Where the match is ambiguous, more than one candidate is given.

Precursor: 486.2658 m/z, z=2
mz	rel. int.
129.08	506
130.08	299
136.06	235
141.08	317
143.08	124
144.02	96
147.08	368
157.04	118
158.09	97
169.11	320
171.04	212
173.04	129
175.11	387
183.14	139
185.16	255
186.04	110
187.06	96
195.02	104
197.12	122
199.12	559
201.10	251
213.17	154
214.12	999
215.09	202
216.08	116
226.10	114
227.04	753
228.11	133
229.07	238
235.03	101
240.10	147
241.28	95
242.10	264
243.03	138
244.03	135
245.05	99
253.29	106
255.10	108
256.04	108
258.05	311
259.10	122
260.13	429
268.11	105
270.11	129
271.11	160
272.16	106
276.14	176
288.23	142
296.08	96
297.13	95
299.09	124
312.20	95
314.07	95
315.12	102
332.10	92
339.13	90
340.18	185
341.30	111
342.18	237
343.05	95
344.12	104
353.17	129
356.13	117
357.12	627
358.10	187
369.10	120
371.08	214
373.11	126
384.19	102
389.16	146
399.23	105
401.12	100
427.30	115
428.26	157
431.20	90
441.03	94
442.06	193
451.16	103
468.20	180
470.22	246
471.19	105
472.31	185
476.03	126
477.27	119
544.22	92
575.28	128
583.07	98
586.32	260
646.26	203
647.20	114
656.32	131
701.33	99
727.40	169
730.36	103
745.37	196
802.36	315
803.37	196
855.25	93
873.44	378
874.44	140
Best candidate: [Acetyl]-PSK[Acetyl]M[Oxidation]APLK
Conf.: 99%
Modified residues: acetylation on the N-terminus, acetylation on K3 and oxidation on M4
Chemical formula: C43H74N10O13S
Matched intensity: 24%
Backbone bonds with an ion: 6 of 7
Protein's organism: Rattus norvegicus
Precursor neutral mass: 970.517 Da
Order not shown by the fragments: P1-S2
Marked peaks: 227.04: b2, 357.12: y3, 199.12: a2, 129.08: y1-H2O, 260.13: y2, 147.08: y1, 242.10: y2-H2O, 745.37: y6, 358.10: y3 13C, 428.26: y4, 575.28: y5, 369.10: a3, 544.22: b4

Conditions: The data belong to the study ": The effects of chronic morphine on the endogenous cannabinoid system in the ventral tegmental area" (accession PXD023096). The sample under study is from Rattus norvegicus. The sample: strain: Sprague Dawley; material: ventral tegmental area tissue; extract: RIPA lysate, SDS-PAGE in-gel trypsin digest. Note that the instrument was Orbitrap Fusion Lumos. MS2 resolution: low (0.5 m/z tolerance).